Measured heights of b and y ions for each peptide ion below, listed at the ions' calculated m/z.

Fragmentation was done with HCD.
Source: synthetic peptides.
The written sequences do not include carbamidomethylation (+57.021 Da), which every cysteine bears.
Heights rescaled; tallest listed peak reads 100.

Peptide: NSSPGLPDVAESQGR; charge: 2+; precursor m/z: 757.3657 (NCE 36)
175.12 | 5 <y1>
202.08 | 22 <b2>
232.14 | 2 <y2>
289.11 | 2 <b3>
360.20 | 1 <y3>
443.19 | 2 <b5>
447.23 | 13 <y4>
479.73 | 9 <y9²⁺>
536.28 | 1 <y10²⁺>
556.27 | 1 <b6>
576.27 | 7 <y5>
613.31 | 3 <y12²⁺>
647.31 | 15 <y6>
746.38 | 29 <y7>
861.41 | 8 <y8>
958.46 | 100 <y9>
1071.54 | 4 <y10>
1128.56 | 9 <y11>
1225.62 | 29 <y12>
1312.65 | 2 <y13>

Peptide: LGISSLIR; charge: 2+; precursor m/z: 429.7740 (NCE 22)
171.11 | 18 <b2>
175.12 | 4 <y1>
284.20 | 11 <b3>
288.20 | 4 <y2>
344.72 | 19 <y6²⁺>
371.23 | 5 <b4>
373.23 | 1 <y7²⁺>
401.29 | 5 <y3>
458.26 | 1 <b5>
488.32 | 24 <y4>
571.34 | 1 <b6>
575.35 | 100 <y5>
684.43 | 1 <b7>
688.44 | 25 <y6>
745.46 | 58 <y7>

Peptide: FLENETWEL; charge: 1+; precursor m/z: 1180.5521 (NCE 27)
261.16 | 24 <b2>
390.20 | 29 <b3>
447.22 | 19 <y3>
504.25 | 31 <b4>
548.27 | 21 <y4>
633.29 | 100 <b5>
734.34 | 61 <b6>
791.36 | 26 <y6>
920.40 | 57 <y7>
920.41 | 57 <b7>
1049.46 | 31 <b8>